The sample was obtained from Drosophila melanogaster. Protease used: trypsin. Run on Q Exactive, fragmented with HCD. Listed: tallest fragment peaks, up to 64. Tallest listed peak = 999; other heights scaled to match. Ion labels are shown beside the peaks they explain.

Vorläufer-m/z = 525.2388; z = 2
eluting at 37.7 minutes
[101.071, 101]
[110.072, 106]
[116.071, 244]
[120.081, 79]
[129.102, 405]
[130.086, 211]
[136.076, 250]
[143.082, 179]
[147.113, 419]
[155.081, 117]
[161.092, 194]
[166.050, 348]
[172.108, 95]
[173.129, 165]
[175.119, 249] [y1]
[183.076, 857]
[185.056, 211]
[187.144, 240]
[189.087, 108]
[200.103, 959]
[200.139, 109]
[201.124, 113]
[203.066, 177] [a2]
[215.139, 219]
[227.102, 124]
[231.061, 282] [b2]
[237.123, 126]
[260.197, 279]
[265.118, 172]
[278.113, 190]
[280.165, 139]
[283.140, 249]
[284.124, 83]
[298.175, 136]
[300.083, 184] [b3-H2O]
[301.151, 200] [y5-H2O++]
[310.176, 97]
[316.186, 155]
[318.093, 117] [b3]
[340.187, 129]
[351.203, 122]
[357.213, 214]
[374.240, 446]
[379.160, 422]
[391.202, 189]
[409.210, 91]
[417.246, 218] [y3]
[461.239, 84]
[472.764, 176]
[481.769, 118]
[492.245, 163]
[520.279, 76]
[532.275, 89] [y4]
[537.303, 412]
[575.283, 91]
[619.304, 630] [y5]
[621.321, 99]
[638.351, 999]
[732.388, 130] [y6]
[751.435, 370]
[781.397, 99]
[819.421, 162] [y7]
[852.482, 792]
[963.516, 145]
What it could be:
  DDSISDIER [0.99]
Modifications: none
Chemical formula: C41H68N12O20
Theoretical neutral mass: 1048.4673 Da
Source protein: IP09819p (Dmel\CG15602, Q4QQ70)
Protein's organism: Drosophila melanogaster
Neutral mass: 1048.463 Da
Residues the ladder does not order: I7-E8